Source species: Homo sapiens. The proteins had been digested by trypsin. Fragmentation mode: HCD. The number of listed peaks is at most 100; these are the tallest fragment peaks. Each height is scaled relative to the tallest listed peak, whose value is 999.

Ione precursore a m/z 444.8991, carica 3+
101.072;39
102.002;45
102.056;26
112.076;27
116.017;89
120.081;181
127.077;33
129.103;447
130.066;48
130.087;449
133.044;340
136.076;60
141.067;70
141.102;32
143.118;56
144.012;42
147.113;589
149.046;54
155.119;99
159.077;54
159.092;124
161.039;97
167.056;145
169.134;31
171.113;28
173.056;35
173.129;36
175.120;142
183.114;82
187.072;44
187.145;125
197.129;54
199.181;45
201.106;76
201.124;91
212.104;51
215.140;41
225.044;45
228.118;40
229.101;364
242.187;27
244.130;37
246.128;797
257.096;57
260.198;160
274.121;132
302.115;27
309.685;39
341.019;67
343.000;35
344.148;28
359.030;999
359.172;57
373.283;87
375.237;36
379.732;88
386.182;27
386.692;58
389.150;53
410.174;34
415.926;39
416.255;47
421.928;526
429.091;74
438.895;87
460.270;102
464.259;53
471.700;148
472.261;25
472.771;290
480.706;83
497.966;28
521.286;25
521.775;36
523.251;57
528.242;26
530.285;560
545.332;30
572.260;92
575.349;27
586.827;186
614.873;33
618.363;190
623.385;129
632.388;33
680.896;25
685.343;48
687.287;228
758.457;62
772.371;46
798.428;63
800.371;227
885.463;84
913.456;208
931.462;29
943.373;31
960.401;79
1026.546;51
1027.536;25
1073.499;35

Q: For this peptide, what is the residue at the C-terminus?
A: K = lysine.

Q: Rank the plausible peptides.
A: C[+57.0215]LDWNRDILK (confidence 0.99)

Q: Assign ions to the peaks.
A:
- 129.103: y1-H2O+
- 130.087: y1-NH3+
- 133.044: a1+
- 147.113: y1+
- 159.092: immonium W
- 187.145: y3++
- 242.187: y2-H2O+
- 246.128: a2+
- 260.198: y2+
- 274.121: b2+
- 302.115: DW internal
- 373.283: y3+
- 379.732: y6++
- 386.182: NRD internal
- 389.150: b3+
- 438.895: prec-H2O+++
- 464.259: y7-NH3++
- 471.700: b7-H2O++
- 472.771: y7++
- 480.706: b7++
- 521.775: y8-NH3++
- 528.242: b8-H2O++
- 530.285: y8++
- 572.260: DWNR internal
- 586.827: y9++
- 758.457: y6+
- 943.373: b7-NH3+
- 960.401: b7+